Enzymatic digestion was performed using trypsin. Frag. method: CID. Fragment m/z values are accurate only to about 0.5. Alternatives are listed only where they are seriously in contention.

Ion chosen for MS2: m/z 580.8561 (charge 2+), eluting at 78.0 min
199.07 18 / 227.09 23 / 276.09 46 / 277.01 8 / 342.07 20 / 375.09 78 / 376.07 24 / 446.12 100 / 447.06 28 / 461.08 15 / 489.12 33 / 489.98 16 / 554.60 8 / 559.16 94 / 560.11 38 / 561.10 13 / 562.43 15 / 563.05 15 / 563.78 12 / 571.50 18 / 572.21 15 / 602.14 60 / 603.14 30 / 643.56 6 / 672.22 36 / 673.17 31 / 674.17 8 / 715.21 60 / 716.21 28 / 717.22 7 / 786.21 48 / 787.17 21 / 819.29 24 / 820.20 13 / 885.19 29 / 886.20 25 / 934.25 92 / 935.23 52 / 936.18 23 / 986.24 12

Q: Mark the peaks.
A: {"y2": 276.09, "y3": 375.09, "y4": 446.12, "y5": 559.16, "y6": 672.22, "y7": 819.29, "y8": 934.25, "b2": 227.09, "b3": 342.07, "b4": 489.12, "b5": 602.14, "b6": 715.21, "b7": 786.21, "a2": 199.07, "a4": 461.08, "precursor-H2O^2+": 571.50, "y3 isotope": 376.07, "y4 isotope": 447.06, "y5 isotope": 560.11, "b5 isotope": 603.14, "b6 isotope": 716.21, "b7 isotope": 787.17, "y7 isotope": 820.20, "y8 isotope": 935.23}

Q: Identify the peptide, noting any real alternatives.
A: ILDFLIAVTR [very high]

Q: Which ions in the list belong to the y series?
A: y2, y3, y4, y5, y6, y7 and y8.

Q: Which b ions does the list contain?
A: b2, b3, b4, b5, b6 and b7.

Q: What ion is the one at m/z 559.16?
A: m/z 559.16 = y5; the last 5 residues (IAVTR), charge 1+.